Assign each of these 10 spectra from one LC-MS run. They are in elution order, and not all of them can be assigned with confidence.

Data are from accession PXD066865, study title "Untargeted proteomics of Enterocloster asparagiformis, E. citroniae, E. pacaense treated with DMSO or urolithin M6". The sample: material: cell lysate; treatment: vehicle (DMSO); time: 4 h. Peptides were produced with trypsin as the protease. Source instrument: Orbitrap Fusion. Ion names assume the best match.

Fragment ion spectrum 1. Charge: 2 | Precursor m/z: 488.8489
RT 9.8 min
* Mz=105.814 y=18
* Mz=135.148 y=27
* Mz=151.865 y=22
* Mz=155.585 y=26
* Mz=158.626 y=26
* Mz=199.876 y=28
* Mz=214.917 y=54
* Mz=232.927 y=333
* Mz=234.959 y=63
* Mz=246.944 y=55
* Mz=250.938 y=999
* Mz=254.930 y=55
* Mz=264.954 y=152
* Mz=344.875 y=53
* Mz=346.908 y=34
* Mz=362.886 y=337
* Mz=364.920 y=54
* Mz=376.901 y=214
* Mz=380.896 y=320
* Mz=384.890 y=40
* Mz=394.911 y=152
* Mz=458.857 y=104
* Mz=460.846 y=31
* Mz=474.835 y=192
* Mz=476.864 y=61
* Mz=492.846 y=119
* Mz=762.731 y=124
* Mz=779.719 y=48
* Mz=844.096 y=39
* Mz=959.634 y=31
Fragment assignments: none
Proposed sequence: unidentified

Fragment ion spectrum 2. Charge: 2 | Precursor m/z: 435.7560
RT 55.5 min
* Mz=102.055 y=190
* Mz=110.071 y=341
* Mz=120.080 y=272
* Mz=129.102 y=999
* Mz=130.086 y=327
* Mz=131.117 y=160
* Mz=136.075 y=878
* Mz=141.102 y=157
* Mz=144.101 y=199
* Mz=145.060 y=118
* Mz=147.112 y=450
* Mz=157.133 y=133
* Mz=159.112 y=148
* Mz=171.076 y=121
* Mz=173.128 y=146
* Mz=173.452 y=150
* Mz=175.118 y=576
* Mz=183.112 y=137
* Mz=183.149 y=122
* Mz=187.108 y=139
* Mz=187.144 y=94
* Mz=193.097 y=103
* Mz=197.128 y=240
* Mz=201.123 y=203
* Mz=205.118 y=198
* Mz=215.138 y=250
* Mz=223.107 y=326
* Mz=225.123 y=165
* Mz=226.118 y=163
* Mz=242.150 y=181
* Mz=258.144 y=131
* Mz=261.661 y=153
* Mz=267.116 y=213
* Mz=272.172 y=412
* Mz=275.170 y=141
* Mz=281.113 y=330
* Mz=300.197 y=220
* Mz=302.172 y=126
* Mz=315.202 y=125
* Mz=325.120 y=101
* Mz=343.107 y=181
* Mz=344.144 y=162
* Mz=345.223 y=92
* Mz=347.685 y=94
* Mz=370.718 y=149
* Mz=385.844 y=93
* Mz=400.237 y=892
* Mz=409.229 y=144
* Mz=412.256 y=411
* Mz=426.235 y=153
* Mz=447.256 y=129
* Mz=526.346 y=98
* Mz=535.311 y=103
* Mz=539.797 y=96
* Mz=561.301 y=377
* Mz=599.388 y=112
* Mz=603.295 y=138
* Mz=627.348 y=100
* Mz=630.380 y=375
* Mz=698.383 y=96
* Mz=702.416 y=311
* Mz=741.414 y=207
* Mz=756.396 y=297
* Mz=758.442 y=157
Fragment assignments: none
Proposed sequence: not identified

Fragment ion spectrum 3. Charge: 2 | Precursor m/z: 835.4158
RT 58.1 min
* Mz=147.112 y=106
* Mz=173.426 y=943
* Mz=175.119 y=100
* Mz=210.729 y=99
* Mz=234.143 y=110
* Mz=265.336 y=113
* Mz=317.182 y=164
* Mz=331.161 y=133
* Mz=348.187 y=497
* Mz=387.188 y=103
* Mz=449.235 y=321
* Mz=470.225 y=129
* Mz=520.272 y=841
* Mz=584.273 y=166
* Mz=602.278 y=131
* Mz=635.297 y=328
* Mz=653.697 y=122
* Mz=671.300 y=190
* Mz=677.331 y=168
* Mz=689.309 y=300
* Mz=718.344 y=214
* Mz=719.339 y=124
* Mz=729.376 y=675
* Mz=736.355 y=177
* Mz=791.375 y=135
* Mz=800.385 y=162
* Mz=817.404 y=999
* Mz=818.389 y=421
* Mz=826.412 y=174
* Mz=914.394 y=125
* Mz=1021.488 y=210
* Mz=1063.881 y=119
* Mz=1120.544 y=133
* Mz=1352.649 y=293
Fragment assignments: none
Proposed sequence: not identified

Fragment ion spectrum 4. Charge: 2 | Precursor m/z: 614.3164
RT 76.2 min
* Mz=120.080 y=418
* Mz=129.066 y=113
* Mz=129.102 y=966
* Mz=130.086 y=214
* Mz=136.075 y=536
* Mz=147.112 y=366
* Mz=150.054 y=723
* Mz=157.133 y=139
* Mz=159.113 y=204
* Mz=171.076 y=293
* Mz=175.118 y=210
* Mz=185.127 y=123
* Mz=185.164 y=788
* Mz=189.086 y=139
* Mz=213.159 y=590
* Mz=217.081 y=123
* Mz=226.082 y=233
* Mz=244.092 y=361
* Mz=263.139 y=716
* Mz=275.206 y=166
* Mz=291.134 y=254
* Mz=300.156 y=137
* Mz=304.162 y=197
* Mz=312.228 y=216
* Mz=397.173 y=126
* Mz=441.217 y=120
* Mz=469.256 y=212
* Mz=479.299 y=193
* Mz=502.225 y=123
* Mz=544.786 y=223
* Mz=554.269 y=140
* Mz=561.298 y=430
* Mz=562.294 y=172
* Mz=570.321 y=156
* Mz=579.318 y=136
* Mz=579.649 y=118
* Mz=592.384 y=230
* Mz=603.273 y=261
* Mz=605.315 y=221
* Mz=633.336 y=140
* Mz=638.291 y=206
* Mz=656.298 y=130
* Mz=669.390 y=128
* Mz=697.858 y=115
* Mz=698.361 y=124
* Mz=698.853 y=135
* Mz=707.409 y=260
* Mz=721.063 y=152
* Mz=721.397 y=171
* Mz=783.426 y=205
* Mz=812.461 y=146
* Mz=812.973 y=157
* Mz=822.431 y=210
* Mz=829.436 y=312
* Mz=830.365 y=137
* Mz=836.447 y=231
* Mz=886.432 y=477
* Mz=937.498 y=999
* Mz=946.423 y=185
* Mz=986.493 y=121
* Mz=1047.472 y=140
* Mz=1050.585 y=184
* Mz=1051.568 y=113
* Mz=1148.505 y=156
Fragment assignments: none
Proposed sequence: not identified

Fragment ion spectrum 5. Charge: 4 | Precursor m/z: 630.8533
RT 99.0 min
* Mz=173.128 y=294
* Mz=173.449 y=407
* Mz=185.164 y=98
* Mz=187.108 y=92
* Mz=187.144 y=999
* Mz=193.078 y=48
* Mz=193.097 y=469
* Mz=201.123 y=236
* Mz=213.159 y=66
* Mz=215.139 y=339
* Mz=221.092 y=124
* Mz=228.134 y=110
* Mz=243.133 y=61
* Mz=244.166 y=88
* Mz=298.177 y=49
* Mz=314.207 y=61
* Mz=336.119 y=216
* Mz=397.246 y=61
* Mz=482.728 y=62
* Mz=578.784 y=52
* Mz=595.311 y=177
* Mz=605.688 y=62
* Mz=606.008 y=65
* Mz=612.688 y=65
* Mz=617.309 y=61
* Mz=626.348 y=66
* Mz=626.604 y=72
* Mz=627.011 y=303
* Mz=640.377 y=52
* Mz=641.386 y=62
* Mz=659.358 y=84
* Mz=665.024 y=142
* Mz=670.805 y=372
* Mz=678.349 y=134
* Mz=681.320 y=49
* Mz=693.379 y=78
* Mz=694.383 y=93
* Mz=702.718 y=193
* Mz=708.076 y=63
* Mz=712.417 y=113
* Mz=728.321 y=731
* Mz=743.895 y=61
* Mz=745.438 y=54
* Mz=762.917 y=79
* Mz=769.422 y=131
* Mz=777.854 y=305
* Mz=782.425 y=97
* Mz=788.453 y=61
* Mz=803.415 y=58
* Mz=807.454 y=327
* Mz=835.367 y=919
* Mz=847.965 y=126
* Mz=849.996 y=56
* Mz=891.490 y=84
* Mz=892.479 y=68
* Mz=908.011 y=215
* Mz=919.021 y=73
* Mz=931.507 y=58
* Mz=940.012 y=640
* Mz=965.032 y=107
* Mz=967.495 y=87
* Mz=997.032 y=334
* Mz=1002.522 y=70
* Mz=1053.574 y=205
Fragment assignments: y_6 = 681.320, y_13++ = 694.383, y_14++ +H = 762.917, y_16++ +GL = 847.965, y_17++ +S = 891.490, y_18++ +P = 940.012, y_18+++ = 627.011, y_19++ +N = 997.032, y_19+++ = 665.024, y_20++ +I = 1053.574, y_20+++ = 702.718, y_22+++ +TV = 769.422, b_2 +TL = 215.139, y_18-CH4SO++ = 908.011, y_18-NH3++ = 931.507, y_19-CH4SO++ = 965.032, b_3-H2O = 298.177, b_4-H2O = 397.246, a_2 = 187.144, prec-H2O++++ = 626.348, int AGV = 228.134, int LTV = 314.207, prec-H2O++++ M+1 = 626.604
Proposed sequence: TLTVINPSGLHLRPAGVLSQTAM(+15.99)K
Confidence in the match: fairly high, 90%
Could also be: n/a
Chemical formula: C110H190N32O33S | Order not fixed by the main ion series: T1-L2, T3-V4, G9-L10, L12-L18, S19-K24

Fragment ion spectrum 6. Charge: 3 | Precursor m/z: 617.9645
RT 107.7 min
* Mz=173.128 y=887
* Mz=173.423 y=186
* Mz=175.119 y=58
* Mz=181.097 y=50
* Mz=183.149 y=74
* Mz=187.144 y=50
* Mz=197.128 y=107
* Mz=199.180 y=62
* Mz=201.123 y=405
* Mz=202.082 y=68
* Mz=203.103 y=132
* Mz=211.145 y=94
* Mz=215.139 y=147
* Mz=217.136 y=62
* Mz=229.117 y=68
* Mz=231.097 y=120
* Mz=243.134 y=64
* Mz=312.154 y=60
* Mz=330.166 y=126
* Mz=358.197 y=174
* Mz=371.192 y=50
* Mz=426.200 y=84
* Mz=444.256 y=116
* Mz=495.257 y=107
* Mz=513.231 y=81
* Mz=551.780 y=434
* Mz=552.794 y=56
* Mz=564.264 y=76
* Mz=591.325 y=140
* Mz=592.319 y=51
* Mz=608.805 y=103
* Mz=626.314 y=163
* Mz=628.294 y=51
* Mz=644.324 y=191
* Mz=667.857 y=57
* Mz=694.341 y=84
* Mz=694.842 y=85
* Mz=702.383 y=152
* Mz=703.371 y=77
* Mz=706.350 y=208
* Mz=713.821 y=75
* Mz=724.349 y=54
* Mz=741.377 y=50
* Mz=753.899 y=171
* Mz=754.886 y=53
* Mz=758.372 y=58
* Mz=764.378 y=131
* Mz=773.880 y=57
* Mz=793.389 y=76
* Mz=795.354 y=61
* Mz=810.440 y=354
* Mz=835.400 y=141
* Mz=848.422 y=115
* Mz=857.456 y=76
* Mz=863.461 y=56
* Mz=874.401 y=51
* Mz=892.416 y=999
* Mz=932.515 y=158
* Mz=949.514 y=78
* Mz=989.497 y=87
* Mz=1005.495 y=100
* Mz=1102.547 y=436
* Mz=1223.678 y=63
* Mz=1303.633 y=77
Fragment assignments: none
Proposed sequence: unidentified

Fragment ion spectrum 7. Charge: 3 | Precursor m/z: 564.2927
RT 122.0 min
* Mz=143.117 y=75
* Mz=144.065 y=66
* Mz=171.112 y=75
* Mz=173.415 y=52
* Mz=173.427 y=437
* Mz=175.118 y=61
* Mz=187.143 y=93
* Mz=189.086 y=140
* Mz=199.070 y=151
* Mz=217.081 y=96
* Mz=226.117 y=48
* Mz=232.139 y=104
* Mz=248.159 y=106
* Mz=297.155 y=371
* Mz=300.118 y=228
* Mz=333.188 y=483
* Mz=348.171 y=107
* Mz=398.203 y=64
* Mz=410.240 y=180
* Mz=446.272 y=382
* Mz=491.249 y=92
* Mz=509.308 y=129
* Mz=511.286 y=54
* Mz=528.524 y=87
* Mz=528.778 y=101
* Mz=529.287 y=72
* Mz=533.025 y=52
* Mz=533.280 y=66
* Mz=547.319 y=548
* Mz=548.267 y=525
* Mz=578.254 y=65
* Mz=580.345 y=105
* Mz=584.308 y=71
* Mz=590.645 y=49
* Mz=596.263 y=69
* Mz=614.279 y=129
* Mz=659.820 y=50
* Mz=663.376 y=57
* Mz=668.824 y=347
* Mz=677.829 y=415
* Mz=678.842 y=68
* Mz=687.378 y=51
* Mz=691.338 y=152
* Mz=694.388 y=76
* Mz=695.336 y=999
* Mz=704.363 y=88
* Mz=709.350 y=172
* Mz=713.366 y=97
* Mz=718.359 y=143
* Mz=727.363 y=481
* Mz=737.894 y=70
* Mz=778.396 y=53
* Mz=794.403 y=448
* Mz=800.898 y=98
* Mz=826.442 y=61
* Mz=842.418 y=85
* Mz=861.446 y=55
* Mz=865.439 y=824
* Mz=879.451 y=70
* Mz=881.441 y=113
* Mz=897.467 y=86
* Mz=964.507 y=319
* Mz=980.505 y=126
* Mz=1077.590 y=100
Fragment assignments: none
Proposed sequence: unidentified

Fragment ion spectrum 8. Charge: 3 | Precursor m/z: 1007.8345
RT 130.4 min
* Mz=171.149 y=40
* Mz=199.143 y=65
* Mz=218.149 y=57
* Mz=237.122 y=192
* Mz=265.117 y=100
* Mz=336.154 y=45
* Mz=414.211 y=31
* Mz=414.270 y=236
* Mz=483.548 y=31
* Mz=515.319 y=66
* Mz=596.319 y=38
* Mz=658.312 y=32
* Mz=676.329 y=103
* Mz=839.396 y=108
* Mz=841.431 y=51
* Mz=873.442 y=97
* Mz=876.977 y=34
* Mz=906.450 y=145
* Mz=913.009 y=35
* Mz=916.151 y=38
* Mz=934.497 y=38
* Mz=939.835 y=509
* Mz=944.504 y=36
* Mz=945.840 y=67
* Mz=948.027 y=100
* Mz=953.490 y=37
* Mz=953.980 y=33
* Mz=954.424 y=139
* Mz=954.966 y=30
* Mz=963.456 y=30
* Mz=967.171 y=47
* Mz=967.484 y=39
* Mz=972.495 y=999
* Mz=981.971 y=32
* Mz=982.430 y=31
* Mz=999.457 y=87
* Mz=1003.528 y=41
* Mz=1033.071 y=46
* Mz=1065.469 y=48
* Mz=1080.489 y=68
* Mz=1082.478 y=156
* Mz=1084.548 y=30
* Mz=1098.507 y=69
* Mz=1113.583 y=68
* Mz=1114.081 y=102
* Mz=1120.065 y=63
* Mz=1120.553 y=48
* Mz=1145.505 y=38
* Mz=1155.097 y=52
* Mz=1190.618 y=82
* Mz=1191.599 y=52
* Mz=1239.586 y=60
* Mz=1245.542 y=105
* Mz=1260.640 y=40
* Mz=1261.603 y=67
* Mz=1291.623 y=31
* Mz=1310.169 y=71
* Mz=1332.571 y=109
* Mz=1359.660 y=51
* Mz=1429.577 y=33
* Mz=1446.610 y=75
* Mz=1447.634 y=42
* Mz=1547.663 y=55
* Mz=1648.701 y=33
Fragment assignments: none
Proposed sequence: unassigned

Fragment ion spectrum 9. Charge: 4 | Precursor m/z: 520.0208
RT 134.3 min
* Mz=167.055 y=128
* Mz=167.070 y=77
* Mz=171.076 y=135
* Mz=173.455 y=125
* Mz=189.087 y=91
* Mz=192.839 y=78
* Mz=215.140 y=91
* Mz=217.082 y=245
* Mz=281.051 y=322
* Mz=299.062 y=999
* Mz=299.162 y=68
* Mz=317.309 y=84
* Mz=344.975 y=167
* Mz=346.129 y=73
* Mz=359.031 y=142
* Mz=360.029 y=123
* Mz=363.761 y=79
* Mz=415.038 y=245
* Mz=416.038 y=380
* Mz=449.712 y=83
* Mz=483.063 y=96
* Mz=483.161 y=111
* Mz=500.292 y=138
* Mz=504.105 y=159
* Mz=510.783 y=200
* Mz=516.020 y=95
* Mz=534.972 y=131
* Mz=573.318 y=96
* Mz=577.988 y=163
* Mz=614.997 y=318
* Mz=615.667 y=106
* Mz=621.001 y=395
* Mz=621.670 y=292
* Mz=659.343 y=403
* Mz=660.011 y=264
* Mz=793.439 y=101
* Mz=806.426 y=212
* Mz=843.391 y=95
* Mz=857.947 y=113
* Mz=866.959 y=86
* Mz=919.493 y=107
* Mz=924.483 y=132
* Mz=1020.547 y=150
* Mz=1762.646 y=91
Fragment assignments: none
Proposed sequence: no confident match

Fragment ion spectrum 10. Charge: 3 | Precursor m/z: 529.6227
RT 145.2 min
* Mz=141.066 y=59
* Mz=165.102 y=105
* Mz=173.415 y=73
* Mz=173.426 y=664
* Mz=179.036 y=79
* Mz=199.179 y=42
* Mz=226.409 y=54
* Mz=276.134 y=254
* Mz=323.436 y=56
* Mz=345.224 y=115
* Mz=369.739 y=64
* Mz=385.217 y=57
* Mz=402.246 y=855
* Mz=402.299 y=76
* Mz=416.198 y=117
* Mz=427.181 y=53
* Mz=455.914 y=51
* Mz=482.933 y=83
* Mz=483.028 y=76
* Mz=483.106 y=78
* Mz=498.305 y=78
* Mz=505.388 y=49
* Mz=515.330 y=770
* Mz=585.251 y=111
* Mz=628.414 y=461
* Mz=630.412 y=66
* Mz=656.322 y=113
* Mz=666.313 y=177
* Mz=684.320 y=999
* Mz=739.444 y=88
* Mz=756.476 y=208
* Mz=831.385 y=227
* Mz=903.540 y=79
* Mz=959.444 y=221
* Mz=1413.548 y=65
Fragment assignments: none
Proposed sequence: none found